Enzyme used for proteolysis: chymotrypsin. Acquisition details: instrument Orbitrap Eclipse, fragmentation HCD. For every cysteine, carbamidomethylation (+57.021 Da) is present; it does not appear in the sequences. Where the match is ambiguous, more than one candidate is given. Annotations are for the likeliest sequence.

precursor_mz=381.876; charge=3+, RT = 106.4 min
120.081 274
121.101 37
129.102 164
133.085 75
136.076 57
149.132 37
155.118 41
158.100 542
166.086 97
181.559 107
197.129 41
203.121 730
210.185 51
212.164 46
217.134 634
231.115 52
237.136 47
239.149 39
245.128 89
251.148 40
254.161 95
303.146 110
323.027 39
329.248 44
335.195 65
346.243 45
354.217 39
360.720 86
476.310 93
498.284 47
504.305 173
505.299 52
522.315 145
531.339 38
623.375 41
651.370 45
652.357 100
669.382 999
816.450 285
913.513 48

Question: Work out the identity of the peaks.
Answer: 120.081 (F immonium), 166.086 (y1), 197.129 (int VP), 203.121 (a2), 217.134 (int PF-CO), 231.115 (b2), 245.128 (int PF), 251.148 (int LH), 254.161 (int PR), 303.146 (y2), 335.195 (y5(2+)), 498.284 (y8-NH3(2+)), 504.305 (int PRLH), 652.357 (y5-NH3), 669.382 (y5), 816.450 (y6), 913.513 (y7)

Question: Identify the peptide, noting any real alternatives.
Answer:
- MVPFPRLHF - 99%

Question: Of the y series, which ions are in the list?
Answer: y1, y2, y5, y6 and y7.

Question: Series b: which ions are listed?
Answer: b2.

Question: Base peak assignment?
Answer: m/z 669.382 is y5: the last 5 residues (PRLHF), charge 1+.